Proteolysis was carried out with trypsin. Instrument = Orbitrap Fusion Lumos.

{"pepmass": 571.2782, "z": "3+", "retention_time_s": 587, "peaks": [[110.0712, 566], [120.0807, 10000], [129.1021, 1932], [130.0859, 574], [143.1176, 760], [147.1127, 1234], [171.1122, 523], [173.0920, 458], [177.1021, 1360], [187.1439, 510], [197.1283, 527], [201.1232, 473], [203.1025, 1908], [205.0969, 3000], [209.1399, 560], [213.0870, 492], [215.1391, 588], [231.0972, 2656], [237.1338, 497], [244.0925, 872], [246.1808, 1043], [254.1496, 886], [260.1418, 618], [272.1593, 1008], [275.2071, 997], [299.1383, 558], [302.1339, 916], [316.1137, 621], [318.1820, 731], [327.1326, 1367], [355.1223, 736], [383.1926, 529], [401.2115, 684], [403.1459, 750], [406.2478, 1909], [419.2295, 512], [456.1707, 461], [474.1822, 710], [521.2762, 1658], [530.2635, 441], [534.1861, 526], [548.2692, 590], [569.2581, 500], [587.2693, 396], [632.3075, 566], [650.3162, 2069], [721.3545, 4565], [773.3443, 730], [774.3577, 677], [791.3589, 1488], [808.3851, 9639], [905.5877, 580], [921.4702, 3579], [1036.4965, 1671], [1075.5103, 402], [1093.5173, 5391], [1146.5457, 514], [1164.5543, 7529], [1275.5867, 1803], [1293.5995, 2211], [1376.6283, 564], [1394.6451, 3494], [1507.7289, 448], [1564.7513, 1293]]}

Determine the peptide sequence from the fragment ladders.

The uncharged mass of the precursor at m/z 571.2782 (3+) is 1710.813 Da.

y series, read from the C-terminus, starting from water plus a proton (19.018):
y1 147.1127: +128.0949 = K
y2 275.2071: +128.0944 = K
y3 406.2478: +131.0407 = M
y4 521.2762: +115.0284 = D
y5 650.3162: +129.0400 = E
y6 721.3545: +71.0383 = A
y7 808.3851: +87.0306 = S
y8 921.4702: +113.0851 = L/I
y9 1036.4965: +115.0263 = D
y10 1093.5173: +57.0208 = G
y11 1164.5543: +71.0370 = A
y12 1293.5995: +129.0452 = E
y13 1394.6451: +101.0456 = T
y14 1507.7289: +113.0838 = L/I
y15 1564.7513: +57.0224 = G
Intact peptide (MH+) less the final y ion: 147.07 = F

b series, N-terminal end first, starting from the mass of a proton (1.007):
b2 205.0969: +204.0896 = a gap that could be F + G
b3 318.1820: +113.0851 = L/I
b4 419.2295: +101.0475 = T
b5 548.2692: +129.0397 = E
b ion 791.3589: +243.0897 = a gap that could be D + Q, or E + N, or G + W

Calculated mass 1710.813 Da; matched peptide FGLTEAGDLSAEDMKK. These steps cannot tell L from I.

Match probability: 0.99
Marked peaks:
120.0807,F immonium
808.3851,y7
1164.5543,y11
1093.5173,y10
721.3545,y6
921.4702,y8
1394.6451,y13
205.0969,b2
231.0972,int TE
1293.5995,y12
650.3162,y5
129.1021,y1-H2O
406.2478,y3
203.1025,int TE-CO
1275.5867,y12-H2O
1036.4965,y9
521.2762,y4
791.3589,b8
177.1021,a2
1564.7513,y15
147.1127,y1
272.1593,int GLT
275.2071,y2
302.1339,int TEA
254.1496,int GLT-H2O
244.0925,int AGD
143.1176,int GL-CO
403.1459,int SAED
318.1820,b3
773.3443,b8-H2O
774.3577,b15-H2O++
316.1137,int AED
260.1418,int MK
548.2692,b5
215.1391,int LT
130.0859,y1-NH3
632.3075,y5-H2O
1376.6283,y13-H2O
197.1283,int LT-H2O
171.1122,int GL
1146.5457,y11-H2O
419.2295,b4
187.1439,int LT-CO
213.0870,int TE-H2O
201.1232,int LS
1507.7289,y14
530.2635,b5-H2O
1075.5103,y10-H2O